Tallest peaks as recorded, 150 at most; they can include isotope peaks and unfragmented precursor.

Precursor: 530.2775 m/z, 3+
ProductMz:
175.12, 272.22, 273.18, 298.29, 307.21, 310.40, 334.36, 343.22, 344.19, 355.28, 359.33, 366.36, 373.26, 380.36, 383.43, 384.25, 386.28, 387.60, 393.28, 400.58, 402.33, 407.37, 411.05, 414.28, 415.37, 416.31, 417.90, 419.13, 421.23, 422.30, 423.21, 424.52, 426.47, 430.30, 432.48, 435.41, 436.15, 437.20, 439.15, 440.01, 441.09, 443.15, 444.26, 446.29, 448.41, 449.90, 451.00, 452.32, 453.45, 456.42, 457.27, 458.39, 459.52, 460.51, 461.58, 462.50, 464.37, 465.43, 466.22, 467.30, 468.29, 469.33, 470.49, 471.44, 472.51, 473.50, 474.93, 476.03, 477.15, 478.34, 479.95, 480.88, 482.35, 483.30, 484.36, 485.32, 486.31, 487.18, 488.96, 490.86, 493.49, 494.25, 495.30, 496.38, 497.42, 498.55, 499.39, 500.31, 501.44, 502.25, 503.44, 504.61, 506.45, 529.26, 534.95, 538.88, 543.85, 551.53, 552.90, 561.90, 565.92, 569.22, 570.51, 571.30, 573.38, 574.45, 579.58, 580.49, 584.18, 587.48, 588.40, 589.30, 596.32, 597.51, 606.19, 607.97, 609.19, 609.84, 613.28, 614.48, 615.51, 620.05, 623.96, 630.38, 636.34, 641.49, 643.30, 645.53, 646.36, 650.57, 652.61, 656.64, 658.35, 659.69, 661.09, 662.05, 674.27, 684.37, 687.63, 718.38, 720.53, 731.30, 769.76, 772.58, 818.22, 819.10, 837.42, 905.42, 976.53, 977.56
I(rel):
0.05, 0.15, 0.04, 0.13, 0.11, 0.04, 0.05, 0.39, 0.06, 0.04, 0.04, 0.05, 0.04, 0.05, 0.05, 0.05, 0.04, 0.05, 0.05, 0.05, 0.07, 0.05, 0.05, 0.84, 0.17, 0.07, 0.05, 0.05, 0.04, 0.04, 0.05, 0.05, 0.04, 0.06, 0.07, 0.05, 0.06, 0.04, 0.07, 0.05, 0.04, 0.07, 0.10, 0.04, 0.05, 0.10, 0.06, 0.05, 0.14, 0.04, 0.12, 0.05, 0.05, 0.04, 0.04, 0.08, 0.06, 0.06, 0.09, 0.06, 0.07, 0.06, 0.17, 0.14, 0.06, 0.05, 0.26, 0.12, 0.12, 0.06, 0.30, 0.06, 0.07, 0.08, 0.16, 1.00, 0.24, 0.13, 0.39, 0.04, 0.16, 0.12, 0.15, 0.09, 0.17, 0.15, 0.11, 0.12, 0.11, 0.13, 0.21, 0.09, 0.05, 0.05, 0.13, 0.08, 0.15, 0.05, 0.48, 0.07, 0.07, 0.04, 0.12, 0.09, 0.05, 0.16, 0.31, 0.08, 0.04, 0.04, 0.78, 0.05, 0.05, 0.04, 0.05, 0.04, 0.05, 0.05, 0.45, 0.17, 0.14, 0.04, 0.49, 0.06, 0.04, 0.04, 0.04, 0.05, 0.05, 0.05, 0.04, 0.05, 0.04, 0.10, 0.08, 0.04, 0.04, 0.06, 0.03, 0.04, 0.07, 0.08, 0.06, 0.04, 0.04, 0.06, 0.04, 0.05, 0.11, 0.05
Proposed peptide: GPLPHGATSSAQAAAPR, secure, 99%
PTMs: none
Elemental formula: C67H109N23O22
Precursor error: -0.7 ppm
Share of listed intensity explained: 43%
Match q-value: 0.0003
Protein match: Ubiquitin-like protein (TCDM_06868, V5AVM2)
Organism: Trypanosoma cruzi
Precursor neutral mass: 1587.811 Da
Fragment assignments:
| m/z | ion |
|---|---|
| 175.12 | y_1 |
| 272.22 | y_2 |
| 343.22 | y_3 |
| 414.28 | y_4 |
| 485.32 | y_5 |
| 613.28 | y_6 |
| 684.37 | y_7 |
| 502.25 | b_5 |
| 630.38 | b_7 |
| 905.42 | b_10 |
| 453.45 | b_10++ |
| 976.53 | b_11 |
| 488.96 | b_11++ |
| 552.90 | b_12++ |
| 588.40 | b_13++ |
| 623.96 | b_14++ |
| 659.69 | b_15++ |
| 484.36 | b_5-H2O |
| 444.26 | b_10-H2O++ |
| 579.58 | b_13-H2O++ |
| 415.37 | y_4 isotope |
| 486.31 | y_5 isotope |
| 614.48 | y_6 isotope |
| 977.56 | b_11 isotope |

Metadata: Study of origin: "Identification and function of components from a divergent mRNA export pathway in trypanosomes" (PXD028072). The sample under study is from Trypanosoma cruzi Dm28c. The sample: strain: Dm28c; treatment: pull-down bait TcSub2. Protease used: trypsin. Recorded on LTQ Orbitrap XL ETD. Expect fragment mass errors of up to 0.5 m/z.